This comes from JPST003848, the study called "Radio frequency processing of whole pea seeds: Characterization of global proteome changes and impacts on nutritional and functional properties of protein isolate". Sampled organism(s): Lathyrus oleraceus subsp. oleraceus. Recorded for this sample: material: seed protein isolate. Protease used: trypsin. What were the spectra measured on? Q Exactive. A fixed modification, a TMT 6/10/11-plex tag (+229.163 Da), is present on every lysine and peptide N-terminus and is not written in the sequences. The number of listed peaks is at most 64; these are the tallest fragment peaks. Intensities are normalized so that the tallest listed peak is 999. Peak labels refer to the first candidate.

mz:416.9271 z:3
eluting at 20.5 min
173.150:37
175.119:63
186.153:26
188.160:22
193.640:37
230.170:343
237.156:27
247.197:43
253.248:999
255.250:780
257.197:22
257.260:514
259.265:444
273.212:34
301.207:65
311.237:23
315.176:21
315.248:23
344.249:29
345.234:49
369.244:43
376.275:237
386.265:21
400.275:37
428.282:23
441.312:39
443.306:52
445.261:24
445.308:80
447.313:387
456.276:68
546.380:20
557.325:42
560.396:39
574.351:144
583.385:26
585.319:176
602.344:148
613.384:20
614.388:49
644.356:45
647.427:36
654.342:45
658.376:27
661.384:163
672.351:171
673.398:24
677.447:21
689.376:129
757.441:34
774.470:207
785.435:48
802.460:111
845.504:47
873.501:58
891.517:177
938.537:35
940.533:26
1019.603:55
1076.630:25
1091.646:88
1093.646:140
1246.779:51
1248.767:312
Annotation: 193.64 is b1²⁺; 230.17 is whole tag; 237.16 is b2²⁺; 376.28 is y1; 445.31 is a2; 447.31 is y2; 456.28 is b2-NH3; 560.40 is y3; 574.35 is a3; 585.32 is b3-NH3; 602.34 is b3; 647.43 is y4; 661.38 is a4; 672.35 is b4-NH3; 689.38 is b4; 774.47 is a5; 785.44 is b5-NH3; 802.46 is b5; 845.50 is a6; 873.50 is b6; 1248.77 is prec
ID: RSESLAK - confident, 99%
Modified residues: only the fixed ones
Chemical formula: C48[13C]8H99N13[15N]2O16
Calculated mass: 1247.7603 Da
Intensity explained: 40%
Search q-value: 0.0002
Measured neutral mass: 1247.759 Da